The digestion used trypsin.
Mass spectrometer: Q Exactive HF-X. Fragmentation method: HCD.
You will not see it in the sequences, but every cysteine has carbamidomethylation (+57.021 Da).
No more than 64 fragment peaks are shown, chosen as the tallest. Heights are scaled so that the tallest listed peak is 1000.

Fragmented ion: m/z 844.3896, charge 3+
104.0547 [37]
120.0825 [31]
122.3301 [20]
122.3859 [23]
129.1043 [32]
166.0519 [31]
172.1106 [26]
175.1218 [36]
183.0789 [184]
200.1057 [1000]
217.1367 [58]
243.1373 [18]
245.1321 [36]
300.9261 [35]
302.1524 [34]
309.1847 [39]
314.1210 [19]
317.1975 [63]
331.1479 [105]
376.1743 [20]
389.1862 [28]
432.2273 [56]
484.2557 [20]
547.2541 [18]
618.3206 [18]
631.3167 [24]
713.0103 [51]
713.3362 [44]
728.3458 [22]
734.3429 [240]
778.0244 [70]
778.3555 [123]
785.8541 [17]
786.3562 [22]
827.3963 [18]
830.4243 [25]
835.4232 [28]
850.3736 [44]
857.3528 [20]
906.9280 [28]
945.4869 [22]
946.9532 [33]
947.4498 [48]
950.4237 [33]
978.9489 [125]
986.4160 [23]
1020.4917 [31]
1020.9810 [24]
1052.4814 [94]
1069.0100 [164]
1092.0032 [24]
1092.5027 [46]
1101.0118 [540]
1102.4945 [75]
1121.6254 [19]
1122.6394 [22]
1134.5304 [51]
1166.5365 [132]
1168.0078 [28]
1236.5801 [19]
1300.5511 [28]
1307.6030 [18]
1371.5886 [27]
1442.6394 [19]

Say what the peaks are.
200.1057 b2; 1101.0118 y20++; 734.3429 y20+++; 183.0789 b2-NH3; 1069.0100 y20-CH4SO++; 1166.5365 y21++; 978.9489 y18++; 778.3555 y21+++ 13C; 331.1479 b3; 1052.4814 y19++; 778.0244 y21+++; 317.1975 y3; 217.1367 internal PF-CO; 432.2273 y4; 1134.5304 y21-CH4SO++; 947.4498 y18-CH4SO++ 13C; 1092.5027 y20-NH3++; 850.3736 y15++; 104.0547 immonium M; 175.1218 y1; 245.1321 internal PF; 302.1524 internal PFG; 950.4237 y17++; 946.9532 y18-CH4SO++; 120.0825 immonium F; 389.1862 internal PFGS; 906.9280 y16++; 1300.5511 y11; 1371.5886 y12; 172.1106 a2; 631.3167 internal PFGSIE; 1092.0032 y20-H2O++; 986.4160 y8; 786.3562 y14++ 13C; 857.3528 y7; 376.1743 internal MPF; 1442.6394 y13; 314.1210 b3-NH3; 1307.6030 y12-CH4SO; 547.2541 y5; 243.1373 internal IE; 785.8541 y14++

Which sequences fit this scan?
AQMPFGSIEQAAGEKEYM[Oxidation]DDAAR
Confidence: high
Lower-ranked matches: none